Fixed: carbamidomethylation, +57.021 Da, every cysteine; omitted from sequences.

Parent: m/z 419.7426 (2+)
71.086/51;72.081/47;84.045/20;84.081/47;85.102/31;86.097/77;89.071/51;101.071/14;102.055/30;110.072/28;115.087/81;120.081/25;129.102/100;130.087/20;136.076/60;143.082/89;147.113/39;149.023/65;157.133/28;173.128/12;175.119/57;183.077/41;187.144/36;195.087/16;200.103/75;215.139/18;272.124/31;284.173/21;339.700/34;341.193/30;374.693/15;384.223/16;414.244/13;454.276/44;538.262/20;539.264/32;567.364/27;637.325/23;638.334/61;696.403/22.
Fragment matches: 147.113 y1, 284.173 y2, 341.193 y3, 454.276 y4, 567.364 y5, 696.403 y6, 384.223 y7++, 143.082 b2, 272.124 b3, 129.102 y1-H2O, 130.087 y1-NH3, 339.700 y6-H2O++, 115.087 a2, 84.045 Imm-E-H2O, 84.081 Imm-K-NH3, 86.097 Imm-L/I, 102.055 Imm-E, 110.072 Imm-H
What it could be:
1) AAEILGHK [almost certain]
PTMs: none; Calculated mass: 837.4709 Da; Mass error: -0.2 ppm; Matched intensity: 49%; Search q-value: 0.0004; Order not fixed by the main ion series: none

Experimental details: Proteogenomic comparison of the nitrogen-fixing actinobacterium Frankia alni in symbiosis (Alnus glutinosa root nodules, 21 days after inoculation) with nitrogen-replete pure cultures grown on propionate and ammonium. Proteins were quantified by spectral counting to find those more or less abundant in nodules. Experimental condition: organism: Frankia alni; strain: ACN14a. Protein cleavage by trypsin. The experiment used Q Exactive HF as its mass spectrometer.